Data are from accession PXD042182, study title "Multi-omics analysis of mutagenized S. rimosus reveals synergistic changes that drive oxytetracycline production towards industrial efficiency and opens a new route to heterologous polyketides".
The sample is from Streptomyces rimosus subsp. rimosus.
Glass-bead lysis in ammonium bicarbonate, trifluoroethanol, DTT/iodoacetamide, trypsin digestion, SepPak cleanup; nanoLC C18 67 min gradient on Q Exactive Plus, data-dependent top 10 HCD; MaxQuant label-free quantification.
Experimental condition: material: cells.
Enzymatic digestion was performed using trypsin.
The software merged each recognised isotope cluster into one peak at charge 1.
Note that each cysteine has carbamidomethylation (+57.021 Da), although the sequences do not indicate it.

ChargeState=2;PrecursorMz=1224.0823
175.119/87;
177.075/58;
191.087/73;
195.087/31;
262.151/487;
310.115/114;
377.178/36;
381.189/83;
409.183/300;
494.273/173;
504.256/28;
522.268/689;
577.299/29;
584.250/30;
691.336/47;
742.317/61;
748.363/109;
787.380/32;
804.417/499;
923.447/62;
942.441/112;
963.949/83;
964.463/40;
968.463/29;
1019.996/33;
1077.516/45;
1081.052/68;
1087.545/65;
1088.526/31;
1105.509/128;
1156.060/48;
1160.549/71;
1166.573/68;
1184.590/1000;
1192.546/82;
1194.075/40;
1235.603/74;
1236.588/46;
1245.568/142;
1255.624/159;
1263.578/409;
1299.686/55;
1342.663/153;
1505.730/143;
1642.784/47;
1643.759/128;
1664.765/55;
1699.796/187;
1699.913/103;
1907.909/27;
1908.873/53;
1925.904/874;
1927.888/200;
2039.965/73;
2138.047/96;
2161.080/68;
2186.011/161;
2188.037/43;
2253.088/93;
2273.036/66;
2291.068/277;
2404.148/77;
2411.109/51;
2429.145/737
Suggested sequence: HGDVLPEGHYSAPPADLNSIDSR
Confidence: secure, 99%
PTMs: none
Calculated monoisotopic mass: 2446.1513 Da
Precursor mass error: -0.5 ppm
Bond coverage: 17 of 22
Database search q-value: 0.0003
Source protein: Diaminopimelate decarboxylase (lysA1, A0ABY3Z065)
Measured neutral mass: 2446.150 Da
Stretches of unproven order: H1-G2, P6-E7, P14-D16, S19-I20
Assigned peaks: 175.119 -> y1; 177.075 -> b2-H2O; 195.087 -> b2; 262.151 -> y2; 310.115 -> b3; 377.178 -> y3; 381.189 -> a4; 409.183 -> b4; 494.273 -> a5; 504.256 -> b5-H2O; 522.268 -> b5; 577.299 -> y5; 584.250 -> internal-PEGHY; 691.336 -> y6; 748.363 -> b7; 787.380 -> b8-H2O; 804.417 -> y7; 942.441 -> b9; 1019.996 -> y19++; 1077.516 -> a10; 1087.545 -> y10; 1105.509 -> b10; 1166.573 -> y11-H2O; 1184.590 -> y11; 1192.546 -> b11; 1245.568 -> b12-H2O; 1255.624 -> y12; 1263.578 -> b12; 1342.663 -> y13; 1505.730 -> y14; 1642.784 -> y15; 1643.759 -> b16; 1699.796 -> y16; 1907.909 -> y18-H2O; 1908.873 -> y18-NH3; 1925.904 -> y18; 2138.047 -> y20; 2186.011 -> b21; 2253.088 -> y21; 2273.036 -> b22